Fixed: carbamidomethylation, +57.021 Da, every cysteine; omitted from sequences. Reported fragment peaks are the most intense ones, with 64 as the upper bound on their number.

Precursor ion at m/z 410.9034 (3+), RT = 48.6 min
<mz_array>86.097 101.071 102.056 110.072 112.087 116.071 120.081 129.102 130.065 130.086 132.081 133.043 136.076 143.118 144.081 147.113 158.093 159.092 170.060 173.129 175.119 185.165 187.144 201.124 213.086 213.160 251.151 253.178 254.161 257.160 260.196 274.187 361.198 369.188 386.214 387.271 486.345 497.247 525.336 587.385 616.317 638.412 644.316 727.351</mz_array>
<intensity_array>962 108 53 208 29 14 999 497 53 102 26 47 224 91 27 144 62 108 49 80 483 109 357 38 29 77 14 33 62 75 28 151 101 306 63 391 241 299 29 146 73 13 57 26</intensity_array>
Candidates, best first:
* RPDQFTVLVR, probability 99%
Molecular formula: C55H91N17O15 | Bonds covered: 8 of 9 | Precursor neutral mass: 1229.688 Da | Residues the ladder does not order: R1-P2
Peak identities: immonium L/I (86.097), immonium Q (101.071), immonium R-NH3 (112.087), immonium F (120.081), y1-NH3 (158.093), int. TV-CO (173.129), y1 (175.119), int. VL-CO (185.165), int. TV (201.124), int. PD (213.086), int. VL (213.160), b2 (254.161), y2-NH3 (257.160), y2 (274.187), b3 (369.188), y3 (387.271), y4 (486.345), b4 (497.247), y5 (587.385), a5 (616.317), b5 (644.316), b6-H2O (727.351)

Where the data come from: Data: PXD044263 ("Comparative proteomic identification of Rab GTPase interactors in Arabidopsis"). The sample originates from Arabidopsis thaliana. The sample: strain: Col-0; material: roots; treatment: naphthyl acetic acid; dose: 5 µM; time: 3 days after treatment (17 days growth); medium: 0.3x Murashige and Skoog, 1% sucrose, liquid; extract: anti-GFP co-immunoprecipitation of crosslinked microsomes. Digestion enzyme: trypsin. Instrument for these spectra: Q Exactive.